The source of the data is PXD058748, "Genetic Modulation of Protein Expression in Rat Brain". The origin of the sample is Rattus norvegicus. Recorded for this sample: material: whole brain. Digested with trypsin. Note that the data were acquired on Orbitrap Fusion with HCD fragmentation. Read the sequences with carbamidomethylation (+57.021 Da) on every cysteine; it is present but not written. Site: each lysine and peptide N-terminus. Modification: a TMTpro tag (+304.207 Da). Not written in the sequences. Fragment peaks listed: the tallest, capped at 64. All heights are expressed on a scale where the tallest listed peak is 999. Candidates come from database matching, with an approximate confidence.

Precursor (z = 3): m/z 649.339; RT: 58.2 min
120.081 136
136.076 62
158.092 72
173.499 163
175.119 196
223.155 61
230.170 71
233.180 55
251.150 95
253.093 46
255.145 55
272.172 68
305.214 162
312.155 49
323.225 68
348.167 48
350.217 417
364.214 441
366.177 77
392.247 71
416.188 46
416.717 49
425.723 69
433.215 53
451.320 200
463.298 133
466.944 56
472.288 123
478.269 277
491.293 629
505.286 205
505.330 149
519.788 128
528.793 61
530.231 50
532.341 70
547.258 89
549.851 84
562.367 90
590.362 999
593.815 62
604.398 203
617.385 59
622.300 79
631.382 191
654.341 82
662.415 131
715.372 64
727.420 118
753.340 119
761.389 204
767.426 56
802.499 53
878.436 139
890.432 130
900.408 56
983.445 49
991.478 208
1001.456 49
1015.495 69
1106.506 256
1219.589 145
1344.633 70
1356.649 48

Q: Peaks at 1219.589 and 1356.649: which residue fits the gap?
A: Gap 137.060: histidine (H), residue mass 137.059.

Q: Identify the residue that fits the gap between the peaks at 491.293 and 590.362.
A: The step is 99.069; valine (V) has residue mass 99.068 and matches it.

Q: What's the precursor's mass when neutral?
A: Neutral mass = 3 × (m/z − 1.00728) = 1944.995 Da.

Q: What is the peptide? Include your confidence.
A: WVHLDTEITNNSGR
Assignment confidence: 0.99
Could also be: nothing close

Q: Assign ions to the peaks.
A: 175.119: y1; 433.215: y4; 547.258: y5; 761.389: y7; 890.432: y8; 991.478: y9; 1106.506: y10; 1219.589: y11; 1356.649: y12; 491.293: b1; 590.362: b2; 727.420: b3; 364.214: b3(2+); 478.269: b5(2+); 528.793: b6(2+); 158.092: y1-NH3; 416.188: y4-NH3; 530.231: y5-NH3; 519.788: b6-H2O(2+); 463.298: a1; 562.367: a2; 223.155: internal HL-CO; 251.150: internal HL; 350.217: internal VHL; 366.177: internal HLD; 305.214: whole tag
Probable co-eluting peptide: SDDMFTFHGPGK, charge 3, m/z 649.67; its peaks: 451.320: y1; 622.300: b3; 662.415: y4; 753.340: b4; 900.408: b5; 1001.456: b6